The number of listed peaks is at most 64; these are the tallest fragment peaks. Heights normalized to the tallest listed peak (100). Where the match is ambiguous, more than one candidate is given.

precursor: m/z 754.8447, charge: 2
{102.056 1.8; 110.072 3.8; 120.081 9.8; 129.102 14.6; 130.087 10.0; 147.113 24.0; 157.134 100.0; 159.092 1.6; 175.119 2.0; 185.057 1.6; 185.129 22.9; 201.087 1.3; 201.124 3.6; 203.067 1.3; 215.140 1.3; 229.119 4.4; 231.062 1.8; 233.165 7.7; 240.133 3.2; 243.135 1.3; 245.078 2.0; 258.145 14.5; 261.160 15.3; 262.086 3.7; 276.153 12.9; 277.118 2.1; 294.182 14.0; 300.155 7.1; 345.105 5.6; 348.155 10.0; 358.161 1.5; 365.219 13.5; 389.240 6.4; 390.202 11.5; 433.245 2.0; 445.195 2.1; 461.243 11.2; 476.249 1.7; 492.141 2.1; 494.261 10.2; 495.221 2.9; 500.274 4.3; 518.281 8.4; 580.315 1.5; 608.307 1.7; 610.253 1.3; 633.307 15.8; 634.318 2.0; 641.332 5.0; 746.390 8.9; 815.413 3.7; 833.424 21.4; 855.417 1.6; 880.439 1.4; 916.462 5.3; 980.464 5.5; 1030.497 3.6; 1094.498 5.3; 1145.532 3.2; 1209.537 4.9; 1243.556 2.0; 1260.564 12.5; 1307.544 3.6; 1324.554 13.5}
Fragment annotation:
147.113 y1 +K
276.153 y2 +E
389.240 y3 +I
518.281 y4 +E
633.307 y5 +D
746.390 y6 +L
833.424 y7 +S
980.464 y8 +M(+15.99)
1094.498 y9 +N
1209.537 y10 +D
1324.554 y11 +D
185.129 b2 +AI
300.155 b3 +D
129.102 y1-H2O
130.087 y1-NH3
258.145 y2-H2O
500.274 y4-H2O
815.413 y7-H2O
916.462 y8-CH4SO
1145.532 y10-CH4SO
1260.564 y11-CH4SO
1307.544 y11-NH3
157.134 a2
201.124 SL internal
203.067 DD-CO internal
215.140 EI-CO internal
229.119 ID internal
231.062 DD internal
243.135 EI internal
245.078 DE internal
262.086 NM(+15.99) internal
345.105 DDN internal
358.161 LDE internal
445.195 SLDE internal
492.141 DDNM(+15.99) internal
102.056 immonium E
Putative peptide: AIDDNM(+15.99)SLDEIEK
Assignment confidence: secure
PTMs: oxidation on M6 | Calculated monoisotopic mass: 1507.6712 Da | Error: +2.4 ppm | Bond coverage: 11 of 12 | Protein match: Carbamoyl-phosphate synthase [ammonia], mitochondrial (CPS1, P31327) | Position in protein: 857-869 | Order not fixed by the main ion series: A1-I2

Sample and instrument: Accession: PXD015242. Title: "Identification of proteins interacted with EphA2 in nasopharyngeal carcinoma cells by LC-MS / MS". Species of origin: Homo sapiens. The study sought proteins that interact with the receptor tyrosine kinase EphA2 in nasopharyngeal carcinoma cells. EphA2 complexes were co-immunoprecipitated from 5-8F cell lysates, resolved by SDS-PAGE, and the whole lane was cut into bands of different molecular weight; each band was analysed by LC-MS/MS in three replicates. Experimental condition: strain: 5-8F nasopharyngeal carcinoma cell line; material: cell lysate; health: nasopharyngeal carcinoma; extract: anti-EphA2 co-immunoprecipitate, SDS-PAGE in-gel tryptic digest. Proteins were cut into peptides with trypsin. How were the spectra acquired? On Q Exactive, using HCD.